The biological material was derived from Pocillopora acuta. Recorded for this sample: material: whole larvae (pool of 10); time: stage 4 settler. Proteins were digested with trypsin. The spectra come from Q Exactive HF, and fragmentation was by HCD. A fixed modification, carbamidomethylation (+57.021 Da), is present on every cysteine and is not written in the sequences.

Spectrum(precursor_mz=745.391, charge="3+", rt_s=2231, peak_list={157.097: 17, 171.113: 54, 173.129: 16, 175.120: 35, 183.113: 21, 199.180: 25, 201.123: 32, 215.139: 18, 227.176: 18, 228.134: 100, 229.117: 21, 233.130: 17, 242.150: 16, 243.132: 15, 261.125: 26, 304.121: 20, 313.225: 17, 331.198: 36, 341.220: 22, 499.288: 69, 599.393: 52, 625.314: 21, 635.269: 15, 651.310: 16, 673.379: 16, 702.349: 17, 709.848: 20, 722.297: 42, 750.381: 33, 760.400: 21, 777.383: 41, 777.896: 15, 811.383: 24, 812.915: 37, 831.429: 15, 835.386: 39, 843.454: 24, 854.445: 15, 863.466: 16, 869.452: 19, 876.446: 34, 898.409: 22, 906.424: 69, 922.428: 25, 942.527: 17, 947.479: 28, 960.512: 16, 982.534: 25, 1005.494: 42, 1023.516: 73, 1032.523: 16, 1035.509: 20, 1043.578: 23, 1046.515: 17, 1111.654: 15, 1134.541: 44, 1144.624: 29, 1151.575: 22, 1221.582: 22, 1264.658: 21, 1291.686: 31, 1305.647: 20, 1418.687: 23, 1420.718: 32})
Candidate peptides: {"GLGLGESTVEFTTVEDPLNKK": "firm, 99%"}
Modifications: none; Formula: C98H160N24O35; Bonds covered: 12 of 20; Source protein: Uridylate-specific endoribonuclease (PMEA_00002010, A0AAU9WB04); Protein positions: 259-279; Residues whose order the peaks leave open: G1-L2, G5-E6, S7-T8, E15-D16, P17-K21
Interpreted peaks: [(171.11, "b2"), (228.13, "b3"), (313.23, "a4"), (341.22, "b4"), (599.39, "y5"), (702.35, "y12-NH3^2"), (760.40, "y13^2"), (843.45, "y7"), (854.45, "y15^2"), (942.53, "y8"), (947.48, "y17^2"), (1023.52, "y19-H2O^2"), (1032.52, "y19^2"), (1035.51, "b20-H2O^2"), (1043.58, "y9"), (1144.62, "y10"), (1291.69, "y11"), (1420.72, "y12")]